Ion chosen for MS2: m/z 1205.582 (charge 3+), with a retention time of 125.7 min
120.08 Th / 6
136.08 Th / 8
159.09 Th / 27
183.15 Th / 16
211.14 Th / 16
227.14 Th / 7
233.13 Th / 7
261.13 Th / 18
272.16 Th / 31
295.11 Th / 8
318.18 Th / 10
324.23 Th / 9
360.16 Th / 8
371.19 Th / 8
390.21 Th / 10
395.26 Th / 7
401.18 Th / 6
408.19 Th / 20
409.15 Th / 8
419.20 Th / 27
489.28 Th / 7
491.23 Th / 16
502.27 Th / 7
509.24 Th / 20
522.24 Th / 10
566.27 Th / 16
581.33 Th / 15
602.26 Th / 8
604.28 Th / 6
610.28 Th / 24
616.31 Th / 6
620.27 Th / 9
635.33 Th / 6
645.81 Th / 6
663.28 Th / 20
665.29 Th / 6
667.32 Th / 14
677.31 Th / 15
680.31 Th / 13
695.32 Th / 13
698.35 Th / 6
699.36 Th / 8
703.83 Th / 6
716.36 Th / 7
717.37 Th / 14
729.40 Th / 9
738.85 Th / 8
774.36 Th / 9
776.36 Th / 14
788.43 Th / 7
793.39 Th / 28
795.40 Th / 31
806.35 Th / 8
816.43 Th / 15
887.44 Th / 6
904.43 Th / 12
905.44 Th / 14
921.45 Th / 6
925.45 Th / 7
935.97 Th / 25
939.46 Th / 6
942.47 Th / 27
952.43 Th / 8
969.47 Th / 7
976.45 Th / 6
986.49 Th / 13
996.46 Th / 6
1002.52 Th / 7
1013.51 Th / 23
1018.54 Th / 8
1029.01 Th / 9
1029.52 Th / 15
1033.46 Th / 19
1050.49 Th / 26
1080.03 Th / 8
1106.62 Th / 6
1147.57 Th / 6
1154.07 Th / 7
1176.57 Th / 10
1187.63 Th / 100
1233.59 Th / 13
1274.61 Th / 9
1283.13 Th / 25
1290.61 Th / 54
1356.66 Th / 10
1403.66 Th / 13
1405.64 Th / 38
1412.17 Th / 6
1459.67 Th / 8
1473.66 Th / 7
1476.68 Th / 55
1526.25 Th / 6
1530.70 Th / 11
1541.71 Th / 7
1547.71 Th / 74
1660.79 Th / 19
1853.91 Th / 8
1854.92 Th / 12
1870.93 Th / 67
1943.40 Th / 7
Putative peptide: SALM(ox)FNLQEPYFTWPLIAADGGYAFK(cam)YENGK (probable)
Modified residues: oxidation on M4 and carbamidomethylation on K26 | Formula: C170H240N38O48S | Share of listed intensity explained: 71% | Protein's organism: Escherichia coli | Neutral mass: 3613.724 Da | Order not shown by the fragments: S1-L3, P10-T13, Y27-E28, N29-K31
Peak labels:
318.18  y3
610.28  y5
795.40  y6
942.47  y7
1013.51  y8
1176.57  y9
1233.59  y10
1290.61  y11
645.81  y11(2+)
1405.64  y12
1476.68  y13
1547.71  y14
774.36  y14(2+)
1660.79  y15
887.44  y16(2+)
1870.93  y17
935.97  y17(2+)
1029.01  y18(2+)
1283.13  y22(2+)
272.16  b3
419.20  b4
566.27  b5
680.31  b6
793.39  b7
921.45  b8
1050.49  b9
925.45  y7-NH3
996.46  y8-NH3
1459.67  y13-NH3
1530.70  y14-NH3
1853.91  y17-NH3
1274.61  y22-NH3(2+)
401.18  b4-H2O
502.27  b5-CH4SO
616.31  b6-CH4SO
663.28  b6-NH3
729.40  b7-CH4SO
776.36  b7-NH3
904.43  b8-NH3
986.49  b9-CH4SO
1033.46  b9-NH3
1541.71  b13-NH3
183.15  int PL-CO
211.14  int PL
261.13  int LM(ox)
295.11  int M(ox)F
324.23  int PLI
371.19  int LQE
395.26  int PLIA
408.19  int PYF
409.15  int M(ox)FN
509.24  int PYFT
522.24  int LM(ox)FN
581.33  int PLIAAD
695.32  int PYFTW
120.08  immonium F
136.08  immonium Y
159.09  immonium W
1029.52  y18(2+) M+1
1854.92  y17-NH3 M+1

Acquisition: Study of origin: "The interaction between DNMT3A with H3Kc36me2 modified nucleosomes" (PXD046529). Taxon: Homo sapiens. The sample: material: recombinant DNMT3A1 (1-427) in complex with H3Kc36me2 nucleosomes; treatment: EDC/sulfo-NHS cross-linking; extract: gel bands above DNMT3A1 1-427, tryptic digest. Protease: trypsin. Measurements were performed with Orbitrap Fusion Lumos as the instrument.